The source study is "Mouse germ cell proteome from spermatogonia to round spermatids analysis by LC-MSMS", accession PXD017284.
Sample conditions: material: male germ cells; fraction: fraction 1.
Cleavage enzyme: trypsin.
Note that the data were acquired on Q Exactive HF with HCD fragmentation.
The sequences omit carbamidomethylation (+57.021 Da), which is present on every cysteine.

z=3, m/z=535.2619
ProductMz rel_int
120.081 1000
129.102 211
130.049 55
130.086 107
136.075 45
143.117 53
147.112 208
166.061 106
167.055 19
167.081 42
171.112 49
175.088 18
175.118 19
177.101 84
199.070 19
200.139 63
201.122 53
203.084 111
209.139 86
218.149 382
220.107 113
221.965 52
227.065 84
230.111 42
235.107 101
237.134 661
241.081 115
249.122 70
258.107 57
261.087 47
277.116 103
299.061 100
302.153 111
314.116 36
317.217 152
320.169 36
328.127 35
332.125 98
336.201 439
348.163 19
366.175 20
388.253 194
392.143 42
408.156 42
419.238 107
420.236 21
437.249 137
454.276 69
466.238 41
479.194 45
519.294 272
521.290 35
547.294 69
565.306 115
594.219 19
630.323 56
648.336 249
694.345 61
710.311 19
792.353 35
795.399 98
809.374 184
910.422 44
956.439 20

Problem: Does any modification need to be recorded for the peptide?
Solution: Modifications to report: none.

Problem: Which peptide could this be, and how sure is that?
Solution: VHVTQEDFEMAVAK
Est. probability: 99%
Also possible: n/a

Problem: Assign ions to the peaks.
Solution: 147.112 [y1], 218.149 [y2], 317.217 [y3], 388.253 [y4], 519.294 [y5], 648.336 [y6], 795.399 [y7], 910.422 [y8], 237.134 [b2], 336.201 [b3], 437.249 [b4], 565.306 [b5], 694.345 [b6], 809.374 [b7], 956.439 [b8], 129.102 [y1-H2O], 130.086 [y1-NH3], 200.139 [y2-H2O], 201.122 [y2-NH3], 630.323 [y6-H2O], 419.238 [b4-H2O], 547.294 [b5-H2O], 792.353 [b7-NH3], 209.139 [a2], 143.117 [int AV-CO], 171.112 [int AV], 175.088 [int MA-CO], 203.084 [int MA], 230.111 [int TQ], 249.122 [int FE-CO], 258.107 [int QE], 261.087 [int EM], 277.116 [int FE], 302.153 [int MAV], 314.116 [int EMA-H2O], 332.125 [int EMA], 392.143 [int EDF], 408.156 [int FEM], 466.238 [int HVTQ], 479.194 [int FEMA], 120.081 [imm(F)]

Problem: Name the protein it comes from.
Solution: 26S proteasome regulatory subunit 8 (Psmc5, P62196), residues 376 to 389.

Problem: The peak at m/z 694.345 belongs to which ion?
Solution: The signal at m/z 694.345 corresponds to b6, namely the first 6 residues (VHVTQE), charge 1+.

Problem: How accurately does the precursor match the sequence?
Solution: Against the calculated m/z of 535.2643, the error is -4.6 ppm.

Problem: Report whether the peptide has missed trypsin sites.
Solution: No missed sites.